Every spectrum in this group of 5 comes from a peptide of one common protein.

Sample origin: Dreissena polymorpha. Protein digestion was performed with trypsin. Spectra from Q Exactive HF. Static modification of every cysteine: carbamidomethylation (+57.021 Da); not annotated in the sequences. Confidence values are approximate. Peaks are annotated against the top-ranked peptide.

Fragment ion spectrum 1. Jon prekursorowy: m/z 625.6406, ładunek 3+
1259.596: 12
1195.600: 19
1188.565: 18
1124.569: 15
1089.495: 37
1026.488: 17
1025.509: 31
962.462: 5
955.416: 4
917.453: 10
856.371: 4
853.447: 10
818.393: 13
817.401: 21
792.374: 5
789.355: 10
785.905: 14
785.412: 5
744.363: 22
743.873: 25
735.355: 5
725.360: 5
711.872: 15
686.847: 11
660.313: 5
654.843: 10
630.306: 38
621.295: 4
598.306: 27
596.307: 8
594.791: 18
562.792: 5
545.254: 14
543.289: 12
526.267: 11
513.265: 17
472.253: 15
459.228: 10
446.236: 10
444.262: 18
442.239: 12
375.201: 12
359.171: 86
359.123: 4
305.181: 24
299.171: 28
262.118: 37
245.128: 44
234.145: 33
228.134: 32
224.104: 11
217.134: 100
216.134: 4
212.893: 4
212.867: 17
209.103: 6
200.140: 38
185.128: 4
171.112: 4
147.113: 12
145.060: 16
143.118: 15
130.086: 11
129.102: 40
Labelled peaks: 147.113 [y1 +K], 234.145 [y2 +S], 305.181 [y3 +A], 442.239 [y4 +H], 660.313 [y6 +M(+15.99)A], 789.355 [y7 +E], 917.453 [y8 +K], 459.228 [y8^2+], 1089.495 [y10 +GD], 545.254 [y10^2+], 1188.565 [y11 +V], 594.791 [y11^2+], 1259.596 [y12 +A], 630.306 [y12^2+], 686.847 [y13^2+ +I], 743.873 [y14^2+ +N], 817.401 [y15^2+ +F], 145.060 [b2 +GS], 129.102 [y1-H2O], 130.086 [y1-NH3], 216.134 [y2-H2O], 725.360 [y7-CH4SO], 853.447 [y8-CH4SO], 1124.569 [y11-CH4SO], 562.792 [y11-CH4SO^2+], 1195.600 [y12-CH4SO], 598.306 [y12-CH4SO^2+], 621.295 [y12-H2O^2+], 654.843 [y13-CH4SO^2+], 711.872 [y14-CH4SO^2+], 735.355 [y14-NH3^2+], 224.104 [b3-H2O], 228.134 [int AVG], 299.171 [int NIA], 359.171 [int PFN], 375.201 [int FNI], 446.236 [int FNIA], 472.253 [int PFNI], 543.289 [int PFNIA]
Best match: GSPFNIAVGDKEM(+15.99)AHASK (confidence 99%)

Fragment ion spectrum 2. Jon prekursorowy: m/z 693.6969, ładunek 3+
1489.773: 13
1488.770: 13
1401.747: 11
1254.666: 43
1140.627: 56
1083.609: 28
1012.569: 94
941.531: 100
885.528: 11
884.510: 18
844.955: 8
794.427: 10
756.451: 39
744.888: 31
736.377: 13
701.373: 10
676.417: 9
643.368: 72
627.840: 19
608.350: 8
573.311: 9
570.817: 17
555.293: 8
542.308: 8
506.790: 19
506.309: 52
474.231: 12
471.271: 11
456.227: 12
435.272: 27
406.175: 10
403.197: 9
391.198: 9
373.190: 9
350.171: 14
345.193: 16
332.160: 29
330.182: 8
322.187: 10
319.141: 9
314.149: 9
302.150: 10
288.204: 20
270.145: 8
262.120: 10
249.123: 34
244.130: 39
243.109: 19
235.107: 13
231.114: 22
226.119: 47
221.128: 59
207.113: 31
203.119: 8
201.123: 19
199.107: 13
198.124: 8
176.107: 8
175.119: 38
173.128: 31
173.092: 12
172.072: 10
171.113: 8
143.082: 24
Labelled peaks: 175.119 [y1 +R], 288.204 [y2 +I], 435.272 [y3 +F], 506.309 [y4 +A], 643.368 [y5 +H], 322.187 [y5^2+], 756.451 [y6 +L], 884.510 [y7 +Q], 941.531 [y8 +G], 471.271 [y8^2+], 1012.569 [y9 +A], 506.790 [y9^2+], 1083.609 [y10 +A], 542.308 [y10^2+], 1140.627 [y11 +G], 570.817 [y11^2+], 1254.666 [y12 +N], 627.840 [y12^2+], 1401.747 [y13 +F], 701.373 [y13^2+], 1488.770 [y14 +S], 744.888 [y14^2+], 794.427 [y15^2+ +V], 844.955 [y16^2+ +T], 143.082 [b2 +AA], 244.130 [b3 +T], 391.198 [b4 +F], 736.377 [y14-NH3^2+], 226.119 [b3-H2O], 373.190 [b4-H2O], 474.231 [b5-H2O], 172.072 [int NG], 173.092 [int AT], 173.128 [int TV-CO], 201.123 [int TV], 207.113 [int SF-CO], 221.128 [int TF-CO], 231.114 [int TF-H2O], 235.107 [int SF], 243.109 [int NGA], 249.123 [int TF], 262.120 [int FN], 314.149 [int NGAA], 319.141 [int FNG], 332.160 [int TFT-H2O], 350.171 [int TFT], 406.175 [int SFNG], 1489.773 [y14 iso1]
Best match: AATFTVSFNGAAGQLHAFIR (confidence 99%)

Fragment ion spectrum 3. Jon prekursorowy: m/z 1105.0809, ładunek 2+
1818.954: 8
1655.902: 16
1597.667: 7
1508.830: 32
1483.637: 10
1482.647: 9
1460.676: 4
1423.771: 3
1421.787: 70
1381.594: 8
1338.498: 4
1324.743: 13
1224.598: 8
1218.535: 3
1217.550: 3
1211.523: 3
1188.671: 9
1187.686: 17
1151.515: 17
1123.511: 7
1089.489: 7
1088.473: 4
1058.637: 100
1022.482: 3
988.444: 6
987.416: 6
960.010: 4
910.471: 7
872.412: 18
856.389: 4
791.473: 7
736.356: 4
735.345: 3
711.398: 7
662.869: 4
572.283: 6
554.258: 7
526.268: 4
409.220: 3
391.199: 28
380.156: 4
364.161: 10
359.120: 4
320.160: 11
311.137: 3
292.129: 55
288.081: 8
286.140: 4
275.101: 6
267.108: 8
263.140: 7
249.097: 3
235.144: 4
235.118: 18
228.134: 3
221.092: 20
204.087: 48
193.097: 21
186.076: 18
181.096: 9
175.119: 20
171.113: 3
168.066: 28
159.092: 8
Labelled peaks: 175.119 [y1 +R], 791.473 [y6], 1058.637 [y9 +PGI], 1187.686 [y10 +E], 1324.743 [y11 +H], 662.869 [y11^2+], 1421.787 [y12 +P], 711.398 [y12^2+], 1508.830 [y13 +S], 1655.902 [y14 +F], 1818.954 [y15 +Y], 292.129 [b2 +YQ], 391.199 [b3 +V], 554.258 [b4 +Y], 1022.482 [b8], 1151.515 [b9 +E], 275.101 [b2-NH3], 526.268 [a4], 171.113 [int GI], 228.134 [int QV], 235.118 [int PH], 235.144 [int VY-CO], 249.097 [int HE-H2O], 263.140 [int VY], 267.108 [int HE], 311.137 [int YF], 364.161 [int PHE]
Best match: YQVYFSPHEPGIYILNIR (confidence 99%)

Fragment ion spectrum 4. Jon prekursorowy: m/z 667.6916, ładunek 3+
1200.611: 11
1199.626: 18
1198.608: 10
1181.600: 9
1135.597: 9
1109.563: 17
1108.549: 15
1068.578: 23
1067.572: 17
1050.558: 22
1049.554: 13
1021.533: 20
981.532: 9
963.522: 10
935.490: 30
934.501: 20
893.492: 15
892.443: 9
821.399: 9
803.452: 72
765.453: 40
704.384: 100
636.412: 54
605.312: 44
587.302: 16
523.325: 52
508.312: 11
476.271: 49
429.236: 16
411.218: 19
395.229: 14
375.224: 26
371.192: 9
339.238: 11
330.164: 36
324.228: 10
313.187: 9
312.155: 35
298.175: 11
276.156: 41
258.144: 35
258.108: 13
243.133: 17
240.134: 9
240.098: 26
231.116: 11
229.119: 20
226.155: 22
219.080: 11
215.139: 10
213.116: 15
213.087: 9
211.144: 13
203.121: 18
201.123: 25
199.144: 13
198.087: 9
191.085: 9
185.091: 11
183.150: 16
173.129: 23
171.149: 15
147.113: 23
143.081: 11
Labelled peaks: 147.113 [y1 +K], 276.156 [y2 +E], 375.224 [y3 +V], 476.271 [y4 +T], 605.312 [y5 +E], 704.384 [y6 +V], 803.452 [y7 +V], 934.501 [y8 +M], 1021.533 [y9 +S], 1108.549 [y10 +S], 226.155 [b2 +KP], 313.187 [b3 +S], 523.325 [b5 +PI], 636.412 [b6 +L], 765.453 [b7 +E], 1067.572 [b10 +QSS], 1198.608 [b11 +M], 258.144 [y2-H2O], 587.302 [y5-H2O], 963.522 [b9-NH3], 1049.554 [b10-H2O], 1050.558 [b10-NH3], 1181.600 [b11-NH3], 171.149 [int VV-CO], 173.129 [int TV-CO], 183.150 [int PI-CO], 185.091 [int PS], 191.085 [int SM-CO], 199.144 [int VV], 201.123 [int TV], 203.121 [int MV-CO], 211.144 [int PI], 215.139 [int LE-CO], 219.080 [int SM], 229.119 [int VE], 231.116 [int MV], 240.098 [int EQ-H2O], 243.133 [int LE], 258.108 [int EQ], 298.175 [int SPI], 312.155 [int VET-H2O], 324.228 [int PIL], 330.164 [int VET], 371.192 [int LEQ], 395.229 [int PSPI], 429.236 [int VVET], 508.312 [int PSPIL]
Best match: KPSPILEQSSMVVETVEK (confidence 99%)

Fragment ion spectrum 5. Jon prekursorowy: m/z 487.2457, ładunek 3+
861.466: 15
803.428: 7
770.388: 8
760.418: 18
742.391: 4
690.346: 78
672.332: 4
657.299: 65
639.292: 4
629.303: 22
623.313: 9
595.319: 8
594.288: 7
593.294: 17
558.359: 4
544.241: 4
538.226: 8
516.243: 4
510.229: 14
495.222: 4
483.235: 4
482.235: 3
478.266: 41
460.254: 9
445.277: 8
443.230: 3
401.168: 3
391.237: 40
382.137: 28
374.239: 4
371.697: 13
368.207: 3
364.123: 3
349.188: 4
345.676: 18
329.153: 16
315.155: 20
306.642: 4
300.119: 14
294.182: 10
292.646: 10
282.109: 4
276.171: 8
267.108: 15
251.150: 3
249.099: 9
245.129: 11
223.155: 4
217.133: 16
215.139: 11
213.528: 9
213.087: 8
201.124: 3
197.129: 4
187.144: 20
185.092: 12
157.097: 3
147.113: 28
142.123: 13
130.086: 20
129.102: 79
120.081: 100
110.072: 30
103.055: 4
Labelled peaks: 147.113 [y1 +K], 294.182 [y2 +F], 391.237 [y3 +P], 478.266 [y4 +S], 593.294 [y5 +D], 690.346 [y6 +P], 345.676 [y6^2+], 803.428 [y7 +I], 276.171 [b2 +FK], 657.299 [b5 +DEH], 329.153 [b5^2+], 770.388 [b6 +I], 129.102 [y1-H2O], 130.086 [y1-NH3], 460.254 [y4-H2O], 672.332 [y6-H2O], 639.292 [b5-H2O], 629.303 [a5], 742.391 [a6], 157.097 [int SP-CO], 185.092 [int SP], 213.087 [int PD], 217.133 [int PF-CO], 223.155 [int HI-CO], 245.129 [int PF], 249.099 [int EH-H2O], 251.150 [int HI], 267.108 [int EH], 282.109 [int PDS-H2O], 300.119 [int PDS], 364.123 [int DEH-H2O], 382.137 [int DEH], 495.222 [int DEHI], 510.229 [int KDEH], 544.241 [int PDSPF], 110.072 [imm(H)], 120.081 [imm(F)]
Best match: FKDEHIPDSPFK (confidence 99%)

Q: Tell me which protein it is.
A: Filamin-A (DPMN_032751, A0A9D4RKE0).

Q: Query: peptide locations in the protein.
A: GSPFNIAVGDKEMAHASK (240-257), YQVYFSPHEPGIYILNIR (309-326), FKDEHIPDSPFK (520-531), AATFTVSFNGAAGQLHAFIR (559-578), KPSPILEQSSMVVETVEK (728-745).

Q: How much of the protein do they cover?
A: In residues: 86 of 916, or 9%.